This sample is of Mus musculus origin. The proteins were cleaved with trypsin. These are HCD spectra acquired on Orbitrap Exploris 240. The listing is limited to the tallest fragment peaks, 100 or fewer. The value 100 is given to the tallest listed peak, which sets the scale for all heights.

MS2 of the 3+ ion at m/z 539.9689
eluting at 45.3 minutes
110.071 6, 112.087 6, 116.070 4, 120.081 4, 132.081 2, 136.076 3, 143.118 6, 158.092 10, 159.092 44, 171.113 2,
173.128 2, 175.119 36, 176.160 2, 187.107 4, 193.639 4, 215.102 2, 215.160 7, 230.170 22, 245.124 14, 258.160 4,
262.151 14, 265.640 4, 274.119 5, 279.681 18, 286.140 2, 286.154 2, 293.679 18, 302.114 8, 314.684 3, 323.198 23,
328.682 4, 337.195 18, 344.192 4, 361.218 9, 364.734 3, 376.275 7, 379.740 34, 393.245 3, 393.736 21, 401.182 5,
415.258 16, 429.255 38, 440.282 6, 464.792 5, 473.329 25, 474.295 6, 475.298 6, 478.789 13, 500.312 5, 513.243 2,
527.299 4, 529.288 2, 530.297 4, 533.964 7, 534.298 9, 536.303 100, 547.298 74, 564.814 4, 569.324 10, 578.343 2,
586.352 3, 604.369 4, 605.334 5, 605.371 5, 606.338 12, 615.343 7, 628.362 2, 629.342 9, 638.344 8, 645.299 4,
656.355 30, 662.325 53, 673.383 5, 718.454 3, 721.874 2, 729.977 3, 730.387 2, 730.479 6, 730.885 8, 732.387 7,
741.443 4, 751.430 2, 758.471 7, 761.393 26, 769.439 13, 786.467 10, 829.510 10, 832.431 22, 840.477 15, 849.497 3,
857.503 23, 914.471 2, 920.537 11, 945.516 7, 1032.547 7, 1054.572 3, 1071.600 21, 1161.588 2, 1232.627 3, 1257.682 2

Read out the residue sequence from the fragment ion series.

Precursor m/z = 539.9689, charge = 3+, neutral mass = 1616.885 Da.

y series, read from the C-terminus, beginning at water plus a proton (19.018):
y1 175.119: +156.101 = R
y2 262.151: +87.032 = S
y3 361.218: +99.067 = V
y4 547.298: +186.080 = W
y5 662.325: +115.027 = D
y6 761.393: +99.068 = V
y7 832.431: +71.038 = A
y8 945.516: +113.085 = L/I
y9 1032.547: +87.031 = S
y10 1161.588: +129.041 = E
y11 1232.627: +71.039 = A
Mass difference, last y ion to MH+: 385.27 = R with the terminal +229.16

From a start of one proton (1.007), the b ions read from the N-terminal end:
b? 586.352: +585.345 = a gap (residues unknown)
b? 673.383: +87.031 = S
b? 786.467: +113.084 = L/I
b? 857.503: +71.036 = A
b? 1071.600: +214.097 = a gap that may be D + V (this step gives no order)
b? 1257.682: +186.082 = W
(MH+ - H2O) less the final b ion: 342.20 = a gap that may be R + W (this step gives no order)

The matched peptide is (+229.16)-RAESLAVDWVSR, calculated mass 1616.884 Da. Telling L from I takes more than these masses.

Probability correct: 0.99
Fragment matches: 175.12 is y1 +R, 262.15 is y2 +S, 361.22 is y3 +V, 547.30 is y4 +W, 662.33 is y5 +D, 761.39 is y6 +V, 832.43 is y7 +A, 945.52 is y8 +L, 1032.55 is y9 +S, 1161.59 is y10 +E, 1232.63 is y11 +A, 193.64 is b1^2 +(+229.16)-R, 586.35 is b3 +AE, 293.68 is b3^2, 673.38 is b4 +S, 337.20 is b4^2, 786.47 is b5 +L, 393.74 is b5^2, 857.50 is b6 +A, 429.26 is b6^2, 478.79 is b7^2 +V, 1071.60 is b8 +D, 536.30 is b8^2, 1257.68 is b9 +W, 629.34 is b9^2, 158.09 is y1-NH3, 245.12 is y2-NH3, 344.19 is y3-NH3, 529.29 is y4-H2O, 265.64 is y4-NH3^2, 645.30 is y5-NH3, 440.28 is b2-NH3, 569.32 is b3-NH3, 656.36 is b4-NH3, 328.68 is b4-NH3^2, 769.44 is b5-NH3, 840.48 is b6-NH3, 1054.57 is b8-NH3, 527.30 is b8-H2O^2, 758.47 is a5, 829.51 is a6, 533.96 is precursor-H2O^3, 143.12 is internal AV-CO, 171.11 is internal AV, 187.11 is internal VS, 215.10 is internal VD, 258.16 is internal WV-CO, 274.12 is internal DW-CO, 286.14 is internal AVD, 286.15 is internal WV, 302.11 is internal DW, 401.18 is internal VDW, 112.09 is imm. R-NH3, 159.09 is imm. W, 230.17 is whole tag, 534.30 is precursor-H2O^3 13C